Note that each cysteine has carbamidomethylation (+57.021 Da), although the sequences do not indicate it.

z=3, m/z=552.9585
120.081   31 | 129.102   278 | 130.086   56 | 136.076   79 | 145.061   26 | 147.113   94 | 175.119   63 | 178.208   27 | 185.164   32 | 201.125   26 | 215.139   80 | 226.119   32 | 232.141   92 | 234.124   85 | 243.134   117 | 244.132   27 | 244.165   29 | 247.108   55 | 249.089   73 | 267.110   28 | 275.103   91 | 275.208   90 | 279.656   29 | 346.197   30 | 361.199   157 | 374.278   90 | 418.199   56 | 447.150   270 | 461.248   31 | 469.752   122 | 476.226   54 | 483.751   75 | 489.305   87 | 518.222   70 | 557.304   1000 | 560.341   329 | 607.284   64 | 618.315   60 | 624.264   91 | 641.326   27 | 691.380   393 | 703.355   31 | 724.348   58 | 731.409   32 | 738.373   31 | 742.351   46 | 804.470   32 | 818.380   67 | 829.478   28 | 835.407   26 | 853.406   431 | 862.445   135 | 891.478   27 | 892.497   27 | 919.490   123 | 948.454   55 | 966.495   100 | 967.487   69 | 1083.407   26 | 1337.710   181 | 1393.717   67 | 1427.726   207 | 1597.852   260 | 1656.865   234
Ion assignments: 147.113: y1 +K; 275.208: y2 +K; 374.278: y3 +V; 489.305: y4 +D; 560.341: y5 +A; 691.380: y6 +M; 346.197: y6++; 804.470: y7 +L; 919.490: y8 +D; 1427.726: y12; 738.373: b6; 853.406: b7 +D; 966.495: b8 +L; 483.751: b8++; 129.102: y1-H2O; 130.086: y1-NH3; 835.407: b7-H2O; 418.199: b7-H2O++; 1656.865: p
Candidate: TKHELEDLMADVKK (0.99)
Modifications: none
Molecular formula: C71H121N19O24S
Precursor error: -1.0 ppm
Cleavages seen: 9 of 13
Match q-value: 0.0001

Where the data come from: The study covers Spodoptera frugiperda and Trichoplusia ni. Sample details: strain: High Five; material: cells; extract: tryptic peptides, high pH reversed-phase prefractionated; method: MaxQuant Andromeda peak list, HCD FTMS. Cleavage enzyme: trypsin. Fragment peaks have been charge-reduced to 1+ wherever their charge could be determined.